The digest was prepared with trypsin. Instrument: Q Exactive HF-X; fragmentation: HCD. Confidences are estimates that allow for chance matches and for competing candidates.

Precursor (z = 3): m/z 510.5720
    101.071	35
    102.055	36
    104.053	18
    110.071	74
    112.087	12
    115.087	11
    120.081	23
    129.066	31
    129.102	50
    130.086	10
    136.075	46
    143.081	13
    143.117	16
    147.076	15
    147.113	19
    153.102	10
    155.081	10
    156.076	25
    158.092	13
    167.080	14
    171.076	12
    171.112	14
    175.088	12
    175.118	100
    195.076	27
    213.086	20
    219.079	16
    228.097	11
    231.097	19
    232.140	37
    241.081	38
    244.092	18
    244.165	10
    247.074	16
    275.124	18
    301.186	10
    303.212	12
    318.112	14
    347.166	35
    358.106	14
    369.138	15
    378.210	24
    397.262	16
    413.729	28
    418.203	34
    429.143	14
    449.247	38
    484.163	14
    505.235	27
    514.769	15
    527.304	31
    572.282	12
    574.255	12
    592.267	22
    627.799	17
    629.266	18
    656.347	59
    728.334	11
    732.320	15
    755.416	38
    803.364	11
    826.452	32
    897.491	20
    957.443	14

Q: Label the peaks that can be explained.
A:
mz,ion
175.118,y1 +R
303.212,y2 +K
527.304,y4 +SH
656.347,y5 +E
755.416,y6 +V
378.210,y6^2+
826.452,y7 +A
413.729,y7^2+
897.491,y8 +A
449.247,y8^2+
514.769,y9^2+ +M
572.282,y10^2+ +D
158.092,y1-NH3
627.799,y11-NH3^2+
241.081,b2-H2O
369.138,b3-H2O
484.163,b4-H2O
102.055,a1
231.097,a2
115.087,AA-CO internal
143.081,AA internal
143.117,AV-CO internal
171.112,AV internal
219.079,DM-CO internal
244.092,QD internal
247.074,DM internal
318.112,DMA internal
101.071,imm(Q)
104.053,imm(M)
110.071,imm(H)
112.087,imm(R-NH3)

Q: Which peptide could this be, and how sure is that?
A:
- EEQDMAAVESHKR	99%